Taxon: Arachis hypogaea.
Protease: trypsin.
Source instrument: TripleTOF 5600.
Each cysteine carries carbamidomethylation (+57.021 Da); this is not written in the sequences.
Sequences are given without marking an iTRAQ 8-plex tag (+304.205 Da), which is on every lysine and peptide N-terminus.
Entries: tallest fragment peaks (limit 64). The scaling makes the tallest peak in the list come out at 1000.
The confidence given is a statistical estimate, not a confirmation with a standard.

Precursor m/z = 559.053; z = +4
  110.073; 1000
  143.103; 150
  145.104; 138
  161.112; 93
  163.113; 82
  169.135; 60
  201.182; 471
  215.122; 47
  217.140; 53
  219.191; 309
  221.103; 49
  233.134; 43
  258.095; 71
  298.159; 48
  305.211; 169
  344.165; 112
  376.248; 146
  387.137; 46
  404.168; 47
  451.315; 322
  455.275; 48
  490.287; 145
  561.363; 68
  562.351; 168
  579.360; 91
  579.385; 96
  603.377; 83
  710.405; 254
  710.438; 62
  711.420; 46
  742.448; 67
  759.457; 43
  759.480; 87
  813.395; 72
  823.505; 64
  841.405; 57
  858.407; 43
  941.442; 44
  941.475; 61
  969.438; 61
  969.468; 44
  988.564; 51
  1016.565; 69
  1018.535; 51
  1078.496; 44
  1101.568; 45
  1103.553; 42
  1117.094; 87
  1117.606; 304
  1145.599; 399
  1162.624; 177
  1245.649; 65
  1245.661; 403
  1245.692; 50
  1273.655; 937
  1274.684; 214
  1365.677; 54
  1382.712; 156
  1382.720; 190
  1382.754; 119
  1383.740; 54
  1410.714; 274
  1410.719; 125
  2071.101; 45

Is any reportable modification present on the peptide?
No, none to report.

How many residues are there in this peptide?
Number of residues: 13.

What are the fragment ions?
451.315 y1 +K | 579.385 y2 +Q | 710.405 y3 +M | 823.505 y4 +L | 376.248 b1 +A | 490.287 b2 +N | 603.377 b3 +L | 759.480 b4 +R | 1016.565 b6 +PC | 1145.599 b7 +E | 1273.655 b8 +Q | 1410.719 b9 +H | 561.363 y2-H2O | 562.351 y2-NH3 | 742.448 b4-NH3 | 988.564 a6 | 1117.606 a7 | 1245.661 a8 | 1382.720 a9 | 110.073 imm H | 305.211 whole tag

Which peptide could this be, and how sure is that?
ANLRPCEQHLMQK (99%)

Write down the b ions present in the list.
b1, b2, b3, b4, b6, b7, b8 and b9.